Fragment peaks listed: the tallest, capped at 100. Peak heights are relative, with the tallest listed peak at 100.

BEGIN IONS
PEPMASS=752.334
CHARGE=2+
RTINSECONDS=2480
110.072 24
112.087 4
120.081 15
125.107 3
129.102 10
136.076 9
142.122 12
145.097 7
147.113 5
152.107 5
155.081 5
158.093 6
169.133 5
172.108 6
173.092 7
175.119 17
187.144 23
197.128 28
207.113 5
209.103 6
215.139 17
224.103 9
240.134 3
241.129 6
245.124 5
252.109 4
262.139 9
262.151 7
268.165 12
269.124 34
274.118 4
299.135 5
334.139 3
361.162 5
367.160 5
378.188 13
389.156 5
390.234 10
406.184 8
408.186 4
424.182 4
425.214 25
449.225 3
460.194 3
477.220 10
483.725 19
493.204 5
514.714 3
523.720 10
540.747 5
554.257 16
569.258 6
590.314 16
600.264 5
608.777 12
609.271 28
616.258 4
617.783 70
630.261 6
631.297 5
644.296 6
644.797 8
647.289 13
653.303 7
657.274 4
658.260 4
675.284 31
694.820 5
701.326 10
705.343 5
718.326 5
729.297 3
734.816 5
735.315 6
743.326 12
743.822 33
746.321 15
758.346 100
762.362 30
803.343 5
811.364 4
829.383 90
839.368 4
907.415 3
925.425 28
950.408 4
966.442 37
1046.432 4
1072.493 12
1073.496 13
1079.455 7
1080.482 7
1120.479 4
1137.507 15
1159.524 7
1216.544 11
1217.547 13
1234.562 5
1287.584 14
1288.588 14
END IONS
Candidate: (pyro)-QSAPGNHAGFEYSR
P(correct): 0.99
Mods: cyclisation to pyroglutamate on the N-terminus | Chemical formula: C65H90N20O22 | Monoisotopic mass: 1502.6539 Da | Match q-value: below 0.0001 | Protein match: Cystathionine gamma-lyase (cth, A0A8C4GTD9) | Residues: 66-79 | Organism: Dicentrarchus labrax | Measured neutral mass: 1502.653 Da | Order not fixed by the main ion series: Q1-S2
Ions assigned: y1 (175.119) | y2 (262.151) | y3 (425.214) | y4 (554.257) | y5 (701.326) | y6 (758.346) | y7 (829.383) | y8 (966.442) | y8^2 (483.725) | y9 (1080.482) | y9^2 (540.747) | y10 (1137.507) | y10^2 (569.258) | y11 (1234.562) | y11^2 (617.783) | y12^2 (653.303) | b4 (367.160) | b5 (424.182) | b7 (675.284) | b8 (746.321) | b9 (803.343) | b10 (950.408) | b11 (1079.455) | y1-NH3 (158.093) | y2-NH3 (245.124) | y3-NH3 (408.186) | y10-NH3 (1120.479) | y11-H2O (1216.544) | y11-H2O^2 (608.777) | y11-NH3^2 (609.271) | y12-H2O (1287.584) | y12-H2O^2 (644.296) | b7-H2O (657.274) | b7-NH3 (658.260) | b8-NH3 (729.297) | a7 (647.289) | a8 (718.326) | parent-H2O^2 (743.326) | parent-NH3^2 (743.822) | internal-PG (155.081) | internal-HA (209.103) | internal-NH (252.109) | internal-PGN (269.124) | internal-GFE (334.139) | internal-PGNH (406.184) | internal-PGNHA (477.220) | imm H (110.072) | imm R-NH3 (112.087) | imm F (120.081) | imm Y (136.076) | y12-H2O^2+i (644.797) | y11-H2O+i (1217.547) | y12-H2O+i (1288.588)

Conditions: The sample material stems from Dicentrarchus labrax. The protease here was trypsin. The instrument used was Q Exactive.